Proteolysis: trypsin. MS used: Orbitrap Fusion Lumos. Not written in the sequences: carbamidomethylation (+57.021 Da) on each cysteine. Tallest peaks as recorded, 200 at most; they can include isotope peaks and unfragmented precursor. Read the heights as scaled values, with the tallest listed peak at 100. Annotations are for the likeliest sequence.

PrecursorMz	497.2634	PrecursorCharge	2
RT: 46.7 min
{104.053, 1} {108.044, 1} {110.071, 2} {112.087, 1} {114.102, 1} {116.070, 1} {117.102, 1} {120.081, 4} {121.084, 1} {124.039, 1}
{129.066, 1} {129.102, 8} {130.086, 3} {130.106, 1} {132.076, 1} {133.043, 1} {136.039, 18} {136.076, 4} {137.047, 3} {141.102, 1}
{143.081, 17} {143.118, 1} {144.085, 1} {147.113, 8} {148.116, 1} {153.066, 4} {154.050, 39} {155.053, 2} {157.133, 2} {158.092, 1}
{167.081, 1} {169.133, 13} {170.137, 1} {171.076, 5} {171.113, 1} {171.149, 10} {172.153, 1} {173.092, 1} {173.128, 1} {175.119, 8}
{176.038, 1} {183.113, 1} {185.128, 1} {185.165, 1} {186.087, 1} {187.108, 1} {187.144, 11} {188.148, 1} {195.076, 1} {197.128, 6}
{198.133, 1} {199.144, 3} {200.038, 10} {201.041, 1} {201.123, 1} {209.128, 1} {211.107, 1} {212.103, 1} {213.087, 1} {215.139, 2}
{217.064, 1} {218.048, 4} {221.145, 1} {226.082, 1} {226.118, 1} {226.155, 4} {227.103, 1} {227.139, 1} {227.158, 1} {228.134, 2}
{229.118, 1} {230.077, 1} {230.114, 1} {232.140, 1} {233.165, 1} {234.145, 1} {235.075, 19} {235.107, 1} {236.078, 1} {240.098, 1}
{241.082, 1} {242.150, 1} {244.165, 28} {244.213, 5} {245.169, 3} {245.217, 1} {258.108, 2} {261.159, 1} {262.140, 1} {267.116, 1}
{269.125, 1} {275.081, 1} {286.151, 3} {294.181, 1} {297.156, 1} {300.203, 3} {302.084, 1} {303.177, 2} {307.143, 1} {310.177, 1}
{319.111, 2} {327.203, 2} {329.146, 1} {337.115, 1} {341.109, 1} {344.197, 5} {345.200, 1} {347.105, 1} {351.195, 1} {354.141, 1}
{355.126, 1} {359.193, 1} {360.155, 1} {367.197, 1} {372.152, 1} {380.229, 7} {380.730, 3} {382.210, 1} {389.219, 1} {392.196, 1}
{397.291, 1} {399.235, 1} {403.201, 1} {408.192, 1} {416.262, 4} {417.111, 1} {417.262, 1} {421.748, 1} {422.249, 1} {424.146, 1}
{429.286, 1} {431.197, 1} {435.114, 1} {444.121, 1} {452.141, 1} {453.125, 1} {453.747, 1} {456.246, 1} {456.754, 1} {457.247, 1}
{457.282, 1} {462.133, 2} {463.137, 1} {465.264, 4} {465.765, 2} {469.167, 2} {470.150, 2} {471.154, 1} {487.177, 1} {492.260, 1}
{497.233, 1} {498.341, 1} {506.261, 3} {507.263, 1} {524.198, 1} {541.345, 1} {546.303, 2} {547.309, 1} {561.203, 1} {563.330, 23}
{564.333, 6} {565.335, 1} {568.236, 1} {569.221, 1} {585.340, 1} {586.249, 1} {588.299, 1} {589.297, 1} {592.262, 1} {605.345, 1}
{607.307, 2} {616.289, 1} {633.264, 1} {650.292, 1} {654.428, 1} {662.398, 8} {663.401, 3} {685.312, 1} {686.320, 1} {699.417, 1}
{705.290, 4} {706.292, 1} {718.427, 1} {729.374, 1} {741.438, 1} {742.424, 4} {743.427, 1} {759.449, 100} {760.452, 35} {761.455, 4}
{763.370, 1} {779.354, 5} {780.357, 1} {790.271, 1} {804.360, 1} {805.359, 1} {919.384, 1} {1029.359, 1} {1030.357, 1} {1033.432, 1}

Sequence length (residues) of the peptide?
Length: 8 residues.

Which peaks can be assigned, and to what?
175.119 y1 +R, 303.177 y2 +Q, 416.262 y3 +L, 563.330 y4 +F, 662.398 y5 +V, 759.449 y6 +P, 380.229 y6^2, 453.747 y7^2 +M(ox), 235.075 b2 +SM(ox), 431.197 b4 +PV, 158.092 y1-NH3, 286.151 y2-NH3, 399.235 y3-NH3, 546.303 y4-NH3, 742.424 y6-NH3, 421.748 y7-CH4SO^2, 171.076 b2-CH4SO, 217.064 b2-H2O, 367.197 b4-CH4SO, 403.201 a4, 465.264 precursor-CH4SO^2, 169.133 internal-PV-CO, 197.128 internal-PV, 233.165 internal-FL-CO, 242.150 internal-LQ, 261.159 internal-FL, 344.197 internal-PVF, 389.219 internal-FLQ, 457.282 internal-PVFL, 585.340 internal-PVFLQ, 104.053 imm. M, 112.087 imm. R-NH3, 120.081 imm. F, 121.084 imm. F+i, 170.137 internal-PV-CO+i, 198.133 internal-PV+i, 236.078 b2+i, 345.200 internal-PVF+i, 380.730 y6^2+i, 417.262 y3+i, 422.249 y7-CH4SO^2+i, 465.765 precursor-CH4SO^2+i, 547.309 y4-NH3+i, 564.333 y4+i, 565.335 y4+2i, 663.401 y5+i, 743.427 y6-NH3+i, 760.452 y6+i, 761.455 y6+2i

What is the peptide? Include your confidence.
- SM(ox)PVFLQR: 99%

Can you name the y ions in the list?
y1, y2, y3, y4, y5, y6 and y7.